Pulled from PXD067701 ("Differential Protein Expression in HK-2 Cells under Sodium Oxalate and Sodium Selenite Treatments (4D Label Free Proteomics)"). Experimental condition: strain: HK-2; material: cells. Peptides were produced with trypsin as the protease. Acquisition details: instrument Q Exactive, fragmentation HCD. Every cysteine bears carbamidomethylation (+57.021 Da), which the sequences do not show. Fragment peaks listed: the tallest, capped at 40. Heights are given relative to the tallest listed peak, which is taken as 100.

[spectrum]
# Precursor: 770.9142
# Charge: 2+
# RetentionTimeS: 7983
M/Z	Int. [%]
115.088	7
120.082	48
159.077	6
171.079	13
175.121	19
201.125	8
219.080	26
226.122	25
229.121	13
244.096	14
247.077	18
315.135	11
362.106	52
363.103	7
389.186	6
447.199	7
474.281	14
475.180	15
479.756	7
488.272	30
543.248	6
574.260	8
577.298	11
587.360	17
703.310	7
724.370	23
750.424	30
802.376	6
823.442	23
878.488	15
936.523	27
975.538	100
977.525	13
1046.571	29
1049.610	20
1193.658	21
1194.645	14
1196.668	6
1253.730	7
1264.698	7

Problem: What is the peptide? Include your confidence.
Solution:
  TGEGFLLVFSVTDR (99%)

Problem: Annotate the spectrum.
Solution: 175.12 = y1; 577.30 = y5; 724.37 = y6; 823.44 = y7; 936.52 = y8; 1049.61 = y9; 1196.67 = y10; 159.08 = b2; 244.10 = internal GEG; 120.08 = imm. F
Probable co-eluting peptide: DMDLVEVNEAFAPQYLAVER, 3+, precursor 770.39. Ions: 247.08 = b2; 362.11 = b3; 574.26 = b5; 587.36 = y5; 750.42 = y6; 802.38 = b7; 975.54 = y8; 1046.57 = y9